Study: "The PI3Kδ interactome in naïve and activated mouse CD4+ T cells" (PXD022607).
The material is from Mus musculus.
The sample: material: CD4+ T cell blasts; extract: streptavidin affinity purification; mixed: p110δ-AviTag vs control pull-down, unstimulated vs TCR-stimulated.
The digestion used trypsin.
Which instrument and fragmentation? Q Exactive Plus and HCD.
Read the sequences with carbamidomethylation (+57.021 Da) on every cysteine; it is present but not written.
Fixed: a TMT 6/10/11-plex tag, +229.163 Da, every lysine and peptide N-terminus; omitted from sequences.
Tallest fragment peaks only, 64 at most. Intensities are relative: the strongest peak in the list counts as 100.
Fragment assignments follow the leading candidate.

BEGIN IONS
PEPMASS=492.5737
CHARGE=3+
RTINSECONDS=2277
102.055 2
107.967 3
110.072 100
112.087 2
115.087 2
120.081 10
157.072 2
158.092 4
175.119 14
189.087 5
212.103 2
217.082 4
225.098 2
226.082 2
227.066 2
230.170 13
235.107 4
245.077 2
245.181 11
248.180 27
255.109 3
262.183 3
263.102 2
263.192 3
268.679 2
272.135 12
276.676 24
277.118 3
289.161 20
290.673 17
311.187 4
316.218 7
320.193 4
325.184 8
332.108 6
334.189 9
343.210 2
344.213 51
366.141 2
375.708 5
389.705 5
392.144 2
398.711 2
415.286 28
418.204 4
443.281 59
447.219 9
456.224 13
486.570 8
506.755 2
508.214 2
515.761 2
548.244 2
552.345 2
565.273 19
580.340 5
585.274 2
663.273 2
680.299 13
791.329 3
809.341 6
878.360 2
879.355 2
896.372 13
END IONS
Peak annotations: 175.119 -> y(1) | 289.161 -> y(2) | 418.204 -> y(3) | 565.273 -> y(4) | 680.299 -> y(5) | 809.341 -> y(6) | 896.372 -> y(7) | 344.213 -> b(1) | 443.281 -> b(2) | 580.340 -> b(3) | 290.673 -> b(3) 2+ | 334.189 -> b(4) 2+ | 398.711 -> b(5) 2+ | 456.224 -> b(6) 2+ | 158.092 -> y(1)-NH3 | 272.135 -> y(2)-NH3 | 548.244 -> y(4)-NH3 | 663.273 -> y(5)-NH3 | 791.329 -> y(6)-H2O | 878.360 -> y(7)-H2O | 879.355 -> y(7)-NH3 | 508.214 -> y(8)-H2O 2+ | 325.184 -> b(4)-H2O 2+ | 389.705 -> b(5)-H2O 2+ | 447.219 -> b(6)-H2O 2+ | 585.274 -> b(8)-H2O 2+ | 316.218 -> a(1) | 415.286 -> a(2) | 552.345 -> a(3) | 486.570 -> parent-H2O 3+ | 189.087 -> SE-CO internal | 217.082 -> SE internal | 225.098 -> HS internal | 227.066 -> ED-H2O internal | 235.107 -> DF-CO internal | 245.077 -> ED internal | 263.102 -> DF internal | 277.118 -> FE internal | 332.108 -> SED internal | 392.144 -> EDF internal | 102.055 -> immonium E | 110.072 -> immonium H | 112.087 -> immonium R-NH3 | 120.081 -> immonium F | 230.170 -> intact tag
ID: NVHSEDFENR, 99%
Molecular formula: C59[13C]4H95N18[15N]O22 | Theoretical neutral mass: 1474.7004 Da | Precursor mass error: -0.7 ppm | Matched intensity: 83% | Backbone bonds with an ion: 9 of 9 | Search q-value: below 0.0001 | Order not shown by the fragments: none